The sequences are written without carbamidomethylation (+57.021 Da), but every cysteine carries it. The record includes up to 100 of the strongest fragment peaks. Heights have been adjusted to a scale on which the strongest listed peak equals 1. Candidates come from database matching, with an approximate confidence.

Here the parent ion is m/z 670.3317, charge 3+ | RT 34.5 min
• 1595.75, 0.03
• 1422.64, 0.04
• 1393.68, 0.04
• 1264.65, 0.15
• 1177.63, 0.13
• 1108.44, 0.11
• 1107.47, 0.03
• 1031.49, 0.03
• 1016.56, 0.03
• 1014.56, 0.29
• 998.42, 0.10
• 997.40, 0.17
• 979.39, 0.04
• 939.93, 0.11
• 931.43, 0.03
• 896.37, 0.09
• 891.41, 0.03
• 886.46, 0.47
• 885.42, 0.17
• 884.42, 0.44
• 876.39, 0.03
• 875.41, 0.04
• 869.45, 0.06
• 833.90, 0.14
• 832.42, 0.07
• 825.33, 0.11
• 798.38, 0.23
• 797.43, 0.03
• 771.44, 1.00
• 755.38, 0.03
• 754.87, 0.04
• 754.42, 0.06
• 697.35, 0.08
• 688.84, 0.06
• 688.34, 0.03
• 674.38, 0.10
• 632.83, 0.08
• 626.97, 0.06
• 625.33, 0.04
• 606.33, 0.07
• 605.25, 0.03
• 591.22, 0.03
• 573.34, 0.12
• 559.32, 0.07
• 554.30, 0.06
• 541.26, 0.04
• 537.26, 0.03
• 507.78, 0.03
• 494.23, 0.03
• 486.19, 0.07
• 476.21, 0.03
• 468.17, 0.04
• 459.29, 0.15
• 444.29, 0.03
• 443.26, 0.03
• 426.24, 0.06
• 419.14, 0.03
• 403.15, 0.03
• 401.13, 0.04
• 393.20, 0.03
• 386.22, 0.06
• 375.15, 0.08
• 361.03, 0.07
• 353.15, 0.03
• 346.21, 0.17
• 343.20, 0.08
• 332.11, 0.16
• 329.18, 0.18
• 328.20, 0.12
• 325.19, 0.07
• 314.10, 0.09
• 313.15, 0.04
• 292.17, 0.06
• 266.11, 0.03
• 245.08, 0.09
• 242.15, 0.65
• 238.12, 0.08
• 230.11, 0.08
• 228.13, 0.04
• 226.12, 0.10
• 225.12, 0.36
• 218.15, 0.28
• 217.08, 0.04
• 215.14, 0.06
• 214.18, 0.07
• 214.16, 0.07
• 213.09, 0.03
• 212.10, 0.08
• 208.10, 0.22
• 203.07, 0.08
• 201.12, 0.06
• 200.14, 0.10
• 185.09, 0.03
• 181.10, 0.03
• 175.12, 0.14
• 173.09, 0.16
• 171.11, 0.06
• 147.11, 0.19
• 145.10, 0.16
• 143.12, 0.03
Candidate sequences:
1. LQTASDESYKDPTNLQAK, 99%
Explained intensity: 73%
Backbone bonds with an ion: 16 of 17
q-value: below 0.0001
From protein: Spectrin alpha chain (DPMN_193545, A0A9D4BBQ2)
Organism: Dreissena polymorpha
Measured neutral mass: 2007.973 Da
Order not fixed by the main ion series: L1-Q2
Annotation:
internal-TA-CO: 145.10
y1: 147.11
internal-TA: 173.09
internal-DP-CO: 185.09
y2-H2O: 200.14
y2-NH3: 201.12
internal-SD: 203.07
internal-QT-H2O: 212.10
internal-DP: 213.09
a2: 214.16
internal-ES: 217.08
y2: 218.15
b2-NH3: 225.12
internal-NL: 228.13
internal-QT: 230.11
b2: 242.15
internal-DE: 245.08
internal-YK: 292.17
internal-PTN: 313.15
internal-SDE-H2O: 314.10
b3-H2O: 325.19
y3-H2O: 328.20
y3-NH3: 329.18
internal-SDE: 332.11
b3: 343.20
y3: 346.21
internal-TASD: 375.15
y7++: 386.22
internal-ASDE: 403.15
internal-SDES: 419.14
internal-PTNL: 426.24
y4: 459.29
internal-SYKD: 494.23
y9++: 507.78
internal-PTNLQ: 554.30
y5: 573.34
y11++: 632.83
y6: 674.38
y12-H2O++: 688.34
y12-NH3++: 688.84
y12++: 697.35
y7-NH3: 754.42
y13++: 754.87
y7: 771.44
y14++: 798.38
y15++: 833.90
y16-H2O++: 875.41
y16++: 884.42
y8: 886.46
y17-NH3++: 939.93
y9: 1014.56
y10: 1177.63
y11: 1264.65
y12: 1393.68
y14: 1595.75

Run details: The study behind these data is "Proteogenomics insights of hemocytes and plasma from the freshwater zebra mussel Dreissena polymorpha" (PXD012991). Taxonomy: Dreissena polymorpha. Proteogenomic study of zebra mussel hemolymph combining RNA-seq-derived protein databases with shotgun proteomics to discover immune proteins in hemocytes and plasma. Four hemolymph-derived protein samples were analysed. Digest: trypsin. Mass spectrometer: Q Exactive.